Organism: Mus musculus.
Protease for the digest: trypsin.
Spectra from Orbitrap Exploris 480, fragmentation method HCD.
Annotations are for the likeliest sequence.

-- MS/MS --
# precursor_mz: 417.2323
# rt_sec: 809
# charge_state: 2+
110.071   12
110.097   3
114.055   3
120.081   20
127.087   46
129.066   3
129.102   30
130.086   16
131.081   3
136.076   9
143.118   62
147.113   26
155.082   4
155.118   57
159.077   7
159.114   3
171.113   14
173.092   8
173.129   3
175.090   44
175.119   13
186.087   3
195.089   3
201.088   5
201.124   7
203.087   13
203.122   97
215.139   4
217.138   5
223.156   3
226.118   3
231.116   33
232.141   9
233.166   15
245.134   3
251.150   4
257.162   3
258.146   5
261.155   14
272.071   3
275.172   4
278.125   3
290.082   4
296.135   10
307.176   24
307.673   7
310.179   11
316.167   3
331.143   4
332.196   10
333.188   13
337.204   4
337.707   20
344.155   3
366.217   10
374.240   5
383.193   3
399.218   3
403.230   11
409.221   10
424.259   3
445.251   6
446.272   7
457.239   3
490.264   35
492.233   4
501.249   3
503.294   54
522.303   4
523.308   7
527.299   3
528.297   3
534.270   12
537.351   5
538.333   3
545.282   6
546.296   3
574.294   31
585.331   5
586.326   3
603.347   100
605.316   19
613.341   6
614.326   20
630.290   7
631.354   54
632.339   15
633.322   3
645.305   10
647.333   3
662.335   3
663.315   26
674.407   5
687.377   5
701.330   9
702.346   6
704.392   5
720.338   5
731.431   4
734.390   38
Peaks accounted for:
m/z 129.102: y1-H2O
m/z 130.086: y1-NH3
m/z 147.113: y1
m/z 203.122: a2
m/z 231.116: b2
m/z 257.162: y2-H2O
m/z 258.146: y2-NH3
m/z 275.172: y2
m/z 332.196: y3
m/z 344.155: int(SAGQ)
m/z 403.230: y4
m/z 490.264: y5
m/z 585.331: y6-H2O
m/z 586.326: y6-NH3
m/z 603.347: y6
m/z 734.390: y7
Peptide call: VMLSAGQK
Confidence: 0.99
Alternative assignments: none found
Precursor mass error: +2.8 ppm
Share of listed intensity explained: 32%
Source protein: Tensin-1 (Tns1, E9Q0S6)
Species: Mus musculus
Likely also present: AMQGLTGR/2 at m/z 417.22, with y1 175.119, b2 203.087, y2 232.141, b3 331.143, y3 333.188, y4 446.272, b5 501.249, y5 503.294, y6 631.354